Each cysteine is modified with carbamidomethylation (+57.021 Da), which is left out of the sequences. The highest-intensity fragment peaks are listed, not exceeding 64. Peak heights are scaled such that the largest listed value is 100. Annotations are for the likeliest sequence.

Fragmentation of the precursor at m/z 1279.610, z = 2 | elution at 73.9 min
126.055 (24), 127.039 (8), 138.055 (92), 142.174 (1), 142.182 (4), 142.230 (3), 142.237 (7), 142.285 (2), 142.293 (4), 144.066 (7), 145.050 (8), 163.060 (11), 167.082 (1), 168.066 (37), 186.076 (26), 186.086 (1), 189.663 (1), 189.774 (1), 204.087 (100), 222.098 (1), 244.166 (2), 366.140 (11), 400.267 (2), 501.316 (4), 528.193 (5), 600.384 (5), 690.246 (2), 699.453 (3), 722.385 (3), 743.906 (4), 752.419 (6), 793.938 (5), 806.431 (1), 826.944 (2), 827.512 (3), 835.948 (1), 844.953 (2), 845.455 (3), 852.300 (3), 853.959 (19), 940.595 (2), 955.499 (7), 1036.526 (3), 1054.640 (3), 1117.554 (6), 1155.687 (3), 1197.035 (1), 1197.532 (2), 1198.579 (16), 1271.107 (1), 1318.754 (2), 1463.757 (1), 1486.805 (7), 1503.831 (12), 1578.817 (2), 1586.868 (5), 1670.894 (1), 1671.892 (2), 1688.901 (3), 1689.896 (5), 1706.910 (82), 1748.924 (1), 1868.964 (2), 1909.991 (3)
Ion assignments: 244.166 (y2), 400.267 (y3), 501.316 (y4), 600.384 (y5), 699.453 (y6), 827.512 (y7), 940.595 (y8), 1054.640 (y9), 1155.687 (y10), 1318.754 (y11), 186.086 (b2), 138.055 (HexNAc fragment oxonium), 144.066 (HexNAc fragment oxonium), 168.066 (HexNAc-2H2O oxonium), 186.076 (HexNAc-H2O oxonium), 204.087 (HexNAc oxonium), 366.140 (HexHexNAc oxonium), 528.193 (Hex2HexNAc oxonium), 752.419 (Y0^2+), 853.959 (Y1^2+), 955.499 (Y2^2+), 1036.526 (Y3^2+), 1117.554 (Y4^2+), 1198.579 (Y5^2+), 1503.831 (Y0), 1706.910 (Y1), 1909.991 (Y2)
Peptide candidates:
1) AN(+1054.37)YTNLQVVTRPK (90%)
Chemical formula: C106H176N22O50; Theoretical neutral mass: 2557.1906 Da; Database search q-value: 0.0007; Order taken from the database: A1-N2, P12-K13

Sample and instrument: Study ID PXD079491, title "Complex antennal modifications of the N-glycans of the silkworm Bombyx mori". The analysed material came from Bombyx mori. Sample details: extract: HILIC glycopeptide enrichment, trypsin in-solution digest. Digestion protease: trypsin. Measured on Q Exactive HF (HCD).